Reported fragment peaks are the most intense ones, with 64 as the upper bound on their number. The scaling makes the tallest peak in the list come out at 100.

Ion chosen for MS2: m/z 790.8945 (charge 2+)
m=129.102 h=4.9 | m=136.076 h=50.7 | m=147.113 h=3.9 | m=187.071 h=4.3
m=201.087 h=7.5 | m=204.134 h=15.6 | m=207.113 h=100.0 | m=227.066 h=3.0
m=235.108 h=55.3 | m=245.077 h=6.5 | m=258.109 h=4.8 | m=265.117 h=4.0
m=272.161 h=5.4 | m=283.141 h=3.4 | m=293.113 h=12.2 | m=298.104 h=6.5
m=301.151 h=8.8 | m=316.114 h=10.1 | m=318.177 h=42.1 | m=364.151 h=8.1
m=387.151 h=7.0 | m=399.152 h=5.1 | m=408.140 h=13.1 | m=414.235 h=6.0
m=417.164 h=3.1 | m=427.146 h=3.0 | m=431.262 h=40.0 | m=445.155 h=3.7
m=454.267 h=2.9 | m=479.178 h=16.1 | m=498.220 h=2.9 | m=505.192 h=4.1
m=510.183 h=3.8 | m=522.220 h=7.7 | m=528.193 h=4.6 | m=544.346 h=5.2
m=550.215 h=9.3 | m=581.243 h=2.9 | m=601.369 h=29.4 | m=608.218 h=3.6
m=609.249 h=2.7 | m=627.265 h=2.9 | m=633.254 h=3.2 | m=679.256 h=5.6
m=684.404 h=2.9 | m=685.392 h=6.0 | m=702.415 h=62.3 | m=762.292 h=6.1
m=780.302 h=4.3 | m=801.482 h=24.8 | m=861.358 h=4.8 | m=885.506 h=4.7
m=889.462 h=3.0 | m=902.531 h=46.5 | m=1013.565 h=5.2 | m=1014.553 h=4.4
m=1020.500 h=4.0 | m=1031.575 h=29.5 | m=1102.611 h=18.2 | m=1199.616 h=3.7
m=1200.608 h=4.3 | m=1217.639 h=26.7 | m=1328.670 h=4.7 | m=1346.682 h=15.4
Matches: {"AYEDAETVTGIINGK": "confident, 99%"}
Mods: none | Chemical formula: C68H109N17O26 | Mass error: +0.9 ppm | Protein's organism: Photorhabdus laumondii | Observed mass: 1579.774 Da | Order not shown by the fragments: A1-Y2
Fragment assignments:
147.113,y1
204.134,y2
318.177,y3
431.262,y4
544.346,y5
601.369,y6
702.415,y7
801.482,y8
902.531,y9
1031.575,y10
1102.611,y11
1217.639,y12
1346.682,y13
235.108,b2
364.151,b3
479.178,b4
550.215,b5
679.256,b6
780.302,b7
129.102,y1-H2O
301.151,y3-NH3
414.235,y4-NH3
684.404,y7-H2O
685.392,y7-NH3
885.506,y9-NH3
1013.565,y10-H2O
1014.553,y10-NH3
1200.608,y12-NH3
1328.670,y13-H2O
762.292,b7-H2O
861.358,b8-H2O
207.113,a2
522.220,a5
187.071,DA internal
201.087,AE internal
227.066,ED-H2O internal
245.077,ED internal
265.117,YE-CO internal
272.161,TGI internal
293.113,YE internal
298.104,EDA-H2O internal
316.114,EDA internal
408.140,YED internal
417.164,DAET internal
445.155,EDAE internal
136.076,Imm-Y

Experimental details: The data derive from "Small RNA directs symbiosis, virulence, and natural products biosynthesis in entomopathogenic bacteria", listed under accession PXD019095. Sample organism: Photorhabdus laumondii. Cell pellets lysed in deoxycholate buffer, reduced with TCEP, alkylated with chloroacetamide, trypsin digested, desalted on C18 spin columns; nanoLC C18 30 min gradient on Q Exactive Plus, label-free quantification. The protease used was trypsin.